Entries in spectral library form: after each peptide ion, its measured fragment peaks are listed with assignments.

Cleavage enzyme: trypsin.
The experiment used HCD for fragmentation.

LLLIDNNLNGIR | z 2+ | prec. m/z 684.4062
147.113   14 | 149.046   6 | 159.092   5 | 175.119   11 = y1 | 183.113   4 | 197.131   5 | 199.072   5 | 199.181   99 = a2 | 200.139   15 = internal NL-CO | 201.124   6 = internal ID-CO |
203.102   4 | 207.088   4 | 212.104   14 | 215.140   7 | 216.099   13 | 221.085   8 | 225.044   5 | 227.176   100 = b2 | 227.205   5 | 228.135   12 = internal NL |
229.119   4 = internal ID | 252.109   12 | 279.136   7 | 281.052   4 | 295.239   4 | 331.177   10 | 340.262   24 = b3 | 341.017   16 | 342.206   6 = internal LID | 345.226   6 = y3 |
355.071   20 | 359.030   20 | 429.091   18 | 459.271   7 = y4 | 538.303   4 | 570.821   7 | 571.319   10 = y10^2 | 572.356   5 = y5 | 605.307   6 | 609.262   4 |
615.259   4 | 686.398   9 = y6 | 717.316   4 | 728.351   5 | 735.313   12 | 753.320   13 | 783.413   5 = y7-NH3 | 800.439   30 = y7 | 816.436   5 | 835.392   4 |
840.466   4 | 857.491   5 | 898.442   7 = y8-NH3 | 915.465   98 = y8 | 942.438   5 | 993.461   4 | 1011.522   8 = y9-NH3 | 1028.552   78 = y9 | 1043.575   5 | 1074.583   4 |
1124.589   5 | 1141.635   57 = y10 | 1254.705   5 = y11 | 1279.574   4
Conf.: high

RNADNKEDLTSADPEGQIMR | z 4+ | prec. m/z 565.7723
159.078   15 = internal SA | 171.150   13 | 175.119   17 = y1 | 199.109   25 = internal PE-CO | 200.140   21 | 201.123   11 | 210.026   21 | 214.121   17 | 227.104   14 = internal PE | 251.144   14 |
289.133   10 = y2-NH3 | 299.172   9 = internal GQI | 306.158   12 = y2 | 348.952   9 | 380.174   10 | 406.709   17 = y7-H2O^2 | 415.713   47 = y7^2 | 419.247   12 = y3 | 457.218   24 = b4 | 472.217   20 = b8^2 |
493.764   35 | 502.254   10 | 508.754   11 = y9^2 | 570.276   17 = b10-H2O^2 | 571.259   14 = b5 | 579.278   17 = b10^2 | 604.326   100 = y5 | 614.295   14 = b11-NH3^2 | 622.802   12 = b11^2 | 715.365   21 = y6-H2O |
715.833   80 = b13^2 | 733.360   25 = y6 | 817.453   9 | 828.396   11 = b7 | 830.416   52 = y7 | 904.466   15
Conf.: high

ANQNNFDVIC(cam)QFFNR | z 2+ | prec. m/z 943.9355
158.093   19 = a2 | 175.119   35 = y1 | 186.089   25 = b2 | 195.616   17 | 212.104   23 | 215.138   18 | 243.109   39 = internal NQ | 289.163   25 = y2 | 297.124   19 = b3-NH3 | 368.106   18 |
436.228   34 = y3 | 518.745   18 | 583.304   35 = y4 | 711.363   28 = y5 | 796.379   17 | 871.390   92 = y6 | 878.743   19 | 984.485   93 = y7 | 999.589   41 | 1083.542   37 = y8 |
1162.645   30 | 1198.582   100 = y9 | 1199.565   51 | 1208.544   22 | 1277.669   47 | 1278.654   28 | 1284.521   20 | 1333.053   20 | 1345.646   42 = y10 | 1378.726   44 |
1379.695   20 | 1460.695   33 | 1573.742   41 = y12
Conf.: high

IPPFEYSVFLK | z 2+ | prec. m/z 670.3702
147.113   56 = y1 | 165.785   9 | 175.119   10 | 183.149   63 = a2 | 199.181   84 | 200.139   11 | 201.124   10 | 211.144   15 = b2 | 217.135   11 | 227.174   14 |
229.484   9 | 243.135   14 | 255.146   37 | 260.197   15 = y2 | 276.065   24 | 315.510   11 | 342.186   10 | 374.173   14 = internal PFE | 377.114   20 | 407.264   11 = y3 |
442.278   82 | 541.703   9 | 557.304   12 | 565.296   16 = y9^2 | 565.805   18 | 571.295   10 | 613.827   100 = y10^2 | 623.302   24 | 624.263   10 = internal PFEYS | 680.339   28 |
705.321   18 | 817.398   18 | 820.395   17 | 885.468   17 = y7 | 892.880   11 | 945.456   20 | 967.467   23 | 1032.551   14 = y8 | 1129.601   74 = y9 | 1188.560   12 |
1245.582   25
Conf.: high